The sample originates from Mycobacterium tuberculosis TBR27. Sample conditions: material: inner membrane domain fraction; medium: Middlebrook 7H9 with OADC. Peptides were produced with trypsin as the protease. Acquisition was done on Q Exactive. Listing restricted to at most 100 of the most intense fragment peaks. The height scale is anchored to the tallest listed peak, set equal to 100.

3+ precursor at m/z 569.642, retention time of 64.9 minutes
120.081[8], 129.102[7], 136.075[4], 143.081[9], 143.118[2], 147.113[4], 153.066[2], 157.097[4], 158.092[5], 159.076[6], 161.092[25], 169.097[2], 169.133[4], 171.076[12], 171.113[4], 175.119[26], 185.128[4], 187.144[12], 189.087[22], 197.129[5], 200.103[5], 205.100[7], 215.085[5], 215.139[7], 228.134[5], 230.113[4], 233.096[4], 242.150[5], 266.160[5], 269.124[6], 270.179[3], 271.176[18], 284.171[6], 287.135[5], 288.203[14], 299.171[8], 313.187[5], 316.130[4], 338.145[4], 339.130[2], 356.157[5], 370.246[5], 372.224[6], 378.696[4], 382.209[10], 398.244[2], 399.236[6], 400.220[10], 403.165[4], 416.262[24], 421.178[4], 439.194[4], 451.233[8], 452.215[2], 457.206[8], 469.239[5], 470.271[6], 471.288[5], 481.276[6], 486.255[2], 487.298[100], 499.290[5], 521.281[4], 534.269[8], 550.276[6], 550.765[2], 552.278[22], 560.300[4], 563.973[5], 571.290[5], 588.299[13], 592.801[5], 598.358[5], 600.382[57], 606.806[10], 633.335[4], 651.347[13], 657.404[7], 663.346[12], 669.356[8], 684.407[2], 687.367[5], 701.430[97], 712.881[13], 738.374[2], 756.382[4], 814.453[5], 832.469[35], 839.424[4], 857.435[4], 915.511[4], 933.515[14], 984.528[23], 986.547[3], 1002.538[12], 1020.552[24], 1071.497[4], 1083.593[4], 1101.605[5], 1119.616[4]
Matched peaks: {"y1+": 175.119, "y2+": 288.203, "y3+": 416.262, "y4+": 487.298, "y5+": 600.382, "y6+": 701.430, "y7+": 832.469, "y8+": 933.515, "y9+": 1020.552, "y10+": 1119.616, "b2+": 189.087, "b7+": 588.299, "b8+": 687.367, "y1-NH3+": 158.092, "y2-NH3+": 271.176, "y3-H2O+": 398.244, "y3-NH3+": 399.236, "y4-NH3+": 470.271, "y6-NH3+": 684.407, "y7-H2O+": 814.453, "y8-H2O+": 915.511, "y9-H2O+": 1002.538, "y10-H2O+": 1101.605, "b2-H2O+": 171.076, "b6-H2O+": 457.206, "b8-H2O+": 669.356, "b9-H2O+": 756.382, "b10-H2O+": 857.435, "a2+": 161.092, "a7+": 560.300, "int. GL-CO": 143.118, "int. TG": 159.076, "int. GL": 171.113, "int. LA": 185.128, "int. TL-CO": 187.144, "int. TL-H2O": 197.129, "int. AQ": 200.103, "int. TM-CO": 205.100, "int. TM-H2O": 215.085, "int. TL": 215.139, "int. TGA": 230.113, "int. TM": 233.096, "int. QL": 242.150, "int. GLV": 270.179, "int. TGAG": 287.135, "int. GAGL": 299.171, "int. LAQ": 313.187, "int. STMT": 421.178}
Putative IDs:
  TSTGAGLVSTMTLAQLR, very high
Modified residues: none
Chemical formula: C71H127N21O25S
Cleavages seen: 11 of 16
Source protein: Probable glycerophosphodiester phosphodiesterase 1 (glpQ1, P9WMU3)
Protein positions: 66-82
Neutral mass: 1705.904 Da
Residues the ladder does not order: T1-S2, T3-L7